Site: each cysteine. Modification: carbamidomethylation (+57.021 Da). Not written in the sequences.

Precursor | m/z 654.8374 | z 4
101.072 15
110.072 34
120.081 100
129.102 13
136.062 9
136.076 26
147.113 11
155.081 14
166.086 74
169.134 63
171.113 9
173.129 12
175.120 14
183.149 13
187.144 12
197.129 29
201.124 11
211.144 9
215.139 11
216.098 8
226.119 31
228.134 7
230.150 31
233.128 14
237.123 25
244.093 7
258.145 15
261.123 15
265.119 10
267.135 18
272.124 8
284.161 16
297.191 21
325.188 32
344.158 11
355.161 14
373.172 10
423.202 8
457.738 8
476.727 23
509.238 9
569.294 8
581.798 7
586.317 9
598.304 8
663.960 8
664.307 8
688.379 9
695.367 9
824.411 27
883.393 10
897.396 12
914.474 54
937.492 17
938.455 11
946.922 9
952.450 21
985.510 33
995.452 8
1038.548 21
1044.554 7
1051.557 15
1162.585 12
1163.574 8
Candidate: NEDPHTHGIIVQLPLPAHLDEDR 40%; none of these 60%
Neutral mass: 2615.320 Da
Fragment ions:
101.072 Imm-Q
110.072 Imm-H
175.120 y1
216.098 a2
244.093 b2
476.727 y8^2
581.798 y10^2
952.450 y8
985.510 b18^2
1162.585 y10

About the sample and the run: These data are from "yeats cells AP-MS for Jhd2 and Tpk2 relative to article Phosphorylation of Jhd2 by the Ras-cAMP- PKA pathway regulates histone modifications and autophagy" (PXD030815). This sample is of Saccharomyces cerevisiae origin. Experimental condition: material: affinity-purified protein complexes from cell lysate; medium: YPD rich medium; time: grown to OD600 1.0; extract: anti-FLAG or IgG bead affinity purification, on-bead trypsin digest. Enzymatic digestion was performed using trypsin. Precursors were fragmented using HCD; instrument: Q Exactive HF.